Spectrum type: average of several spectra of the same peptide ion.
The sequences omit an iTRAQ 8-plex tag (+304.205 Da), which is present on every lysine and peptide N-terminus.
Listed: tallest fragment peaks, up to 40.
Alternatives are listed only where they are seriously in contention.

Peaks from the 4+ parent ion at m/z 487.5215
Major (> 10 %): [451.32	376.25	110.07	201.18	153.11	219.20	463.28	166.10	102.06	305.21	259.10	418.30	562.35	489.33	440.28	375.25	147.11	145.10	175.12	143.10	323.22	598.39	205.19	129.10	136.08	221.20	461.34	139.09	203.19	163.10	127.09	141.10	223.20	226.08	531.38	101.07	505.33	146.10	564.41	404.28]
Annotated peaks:
451.32	y1+
598.39	y2+
463.28	b2+
562.35	b3+
102.06	E immonium
305.21	whole tag
Possible identities:
* TGVSNTLENEFK | probable
Calculated mass: 1946.0570 Da; Share of listed intensity explained: 24%; Order taken from the database: T1-G2, S4-E10

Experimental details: Material from Escherichia coli was analysed. The technique used to fragment the peptides was HCD.